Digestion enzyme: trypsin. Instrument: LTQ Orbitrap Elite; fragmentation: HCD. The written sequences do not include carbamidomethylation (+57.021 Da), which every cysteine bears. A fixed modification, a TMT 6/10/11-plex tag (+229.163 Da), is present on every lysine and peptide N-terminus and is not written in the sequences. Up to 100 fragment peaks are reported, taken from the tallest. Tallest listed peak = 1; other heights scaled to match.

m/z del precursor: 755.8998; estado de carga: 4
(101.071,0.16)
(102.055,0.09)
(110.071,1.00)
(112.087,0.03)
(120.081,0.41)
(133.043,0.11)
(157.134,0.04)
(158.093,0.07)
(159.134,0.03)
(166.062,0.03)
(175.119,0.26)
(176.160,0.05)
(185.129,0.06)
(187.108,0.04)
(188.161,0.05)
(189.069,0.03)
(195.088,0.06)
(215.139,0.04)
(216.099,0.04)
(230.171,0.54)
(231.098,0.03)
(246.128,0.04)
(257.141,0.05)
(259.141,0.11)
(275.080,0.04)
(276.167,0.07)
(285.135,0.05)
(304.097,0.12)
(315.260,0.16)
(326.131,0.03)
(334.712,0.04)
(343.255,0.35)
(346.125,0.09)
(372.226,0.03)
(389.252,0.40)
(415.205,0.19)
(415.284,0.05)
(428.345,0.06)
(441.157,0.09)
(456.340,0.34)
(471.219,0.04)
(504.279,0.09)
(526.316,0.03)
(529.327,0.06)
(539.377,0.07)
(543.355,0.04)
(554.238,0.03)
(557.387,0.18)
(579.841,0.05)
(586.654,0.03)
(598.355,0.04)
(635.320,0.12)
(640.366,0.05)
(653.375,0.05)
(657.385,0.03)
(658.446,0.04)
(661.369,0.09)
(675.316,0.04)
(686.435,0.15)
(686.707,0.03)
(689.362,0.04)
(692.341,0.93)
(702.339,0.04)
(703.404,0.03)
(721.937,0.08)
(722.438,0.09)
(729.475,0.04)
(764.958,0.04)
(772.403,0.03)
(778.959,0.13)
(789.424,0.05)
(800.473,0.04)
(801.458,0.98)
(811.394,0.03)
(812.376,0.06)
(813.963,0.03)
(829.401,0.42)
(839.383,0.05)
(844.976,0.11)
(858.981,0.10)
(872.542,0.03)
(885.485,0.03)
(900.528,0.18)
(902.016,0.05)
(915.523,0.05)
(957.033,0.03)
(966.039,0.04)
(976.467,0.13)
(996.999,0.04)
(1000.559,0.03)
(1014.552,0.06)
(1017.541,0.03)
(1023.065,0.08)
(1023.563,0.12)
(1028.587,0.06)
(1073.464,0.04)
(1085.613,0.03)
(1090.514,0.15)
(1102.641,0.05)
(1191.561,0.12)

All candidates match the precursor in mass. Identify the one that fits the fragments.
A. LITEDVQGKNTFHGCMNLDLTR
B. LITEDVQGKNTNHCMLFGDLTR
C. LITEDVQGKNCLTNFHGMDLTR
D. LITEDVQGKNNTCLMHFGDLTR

Result: C, LITEDVQGKNCLTNFHGMDLTR.

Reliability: very strong, 99%
Matched peaks: 101.071 is immonium Q, 102.055 is immonium E, 110.071 is immonium H, 112.087 is immonium R-NH3, 120.081 is immonium F, 133.043 is immonium C(cam), 158.093 is y1-NH3, 175.119 is y1, 189.069 is int. GM, 195.088 is int. HG, 215.139 is int. IT, 216.099 is int. TN, 230.171 is whole tag, 231.098 is int. TE, 257.141 is int. FH-CO, 259.141 is y2-NH3, 275.080 is int. NC, 276.167 is y2, 285.135 is int. FH, 304.097 is int. GMD, 315.260 is a1, 326.131 is int. HGM, 343.255 is b1, 346.125 is int. TED, 372.226 is y3-NH3, 389.252 is y3, 415.205 is y7^2+, 428.345 is a2, 441.157 is int. HGMD, 456.340 is b2, 504.279 is y4, 539.377 is b3-H2O, 557.387 is b3, 635.320 is y5, 657.385 is int. QGKN, 675.316 is y6-NH3, 686.435 is b4, 689.362 is int. GKNC, 692.341 is y6, 721.937 is b9^2+, 722.438 is b9^2+ M+1, 778.959 is b10^2+, 801.458 is b5, 811.394 is y7-H2O, 812.376 is y7-NH3, 829.401 is y7, 858.981 is b11^2+, 900.528 is b6, 915.523 is b12^2+, 957.033 is b13-H2O^2+, 966.039 is b13^2+, 976.467 is y8, 996.999 is y15^2+, 1014.552 is b14-NH3^2+, 1023.065 is b14^2+, 1023.563 is b14^2+ M+1, 1028.587 is b7, 1085.613 is b8, 1090.514 is y9, 1191.561 is y10